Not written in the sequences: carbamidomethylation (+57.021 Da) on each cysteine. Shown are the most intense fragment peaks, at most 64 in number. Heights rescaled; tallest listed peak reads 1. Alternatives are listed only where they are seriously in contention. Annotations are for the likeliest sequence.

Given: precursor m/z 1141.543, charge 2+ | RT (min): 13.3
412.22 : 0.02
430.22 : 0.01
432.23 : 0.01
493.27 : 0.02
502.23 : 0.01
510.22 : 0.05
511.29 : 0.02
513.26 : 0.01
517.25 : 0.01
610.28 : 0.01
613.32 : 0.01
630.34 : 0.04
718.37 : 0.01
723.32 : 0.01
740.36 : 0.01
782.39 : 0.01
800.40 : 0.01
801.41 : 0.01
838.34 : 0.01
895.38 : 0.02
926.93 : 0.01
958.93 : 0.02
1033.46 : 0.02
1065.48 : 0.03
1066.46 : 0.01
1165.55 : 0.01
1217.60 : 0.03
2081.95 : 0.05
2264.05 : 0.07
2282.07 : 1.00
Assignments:
510.22 → y4
723.32 → y6 +NV
838.34 → y7 +D
895.38 → y8 +G
1065.48 → y10 +GI
926.93 → y18++
2081.95 → y21 +GAT
430.22 → b5
630.34 → b7 +VT
1217.60 → b13
412.22 → b5-H2O
511.29 → b6-H2O
800.40 → b9-H2O
2282.07 → p
Best hit: TVGATVTSTN[Deamidated]GQVGIGDNVSM[Oxidation]EK
Conf.: favoured

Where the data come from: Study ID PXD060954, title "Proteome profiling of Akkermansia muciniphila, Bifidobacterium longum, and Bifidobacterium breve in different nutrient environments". The sample comes from Akkermansia muciniphila ATCC BAA-835. Cell pellets lysed in 8 M urea, reduced, FASP alkylation and trypsin digestion, C18 ZipTip desalting; nanoElute C18 (25 cm Aurora) separation on a timsTOF Pro in positive DDA-PASEF mode; spectral counting (NSAF) quantification. Recorded for this sample: strain: ATCC BAA-835; treatment: monoculture; medium: BHI base medium; material: cell pellet; time: 24 h. Proteins were proteolysed with trypsin. The instrument in this experiment was timsTOF Pro.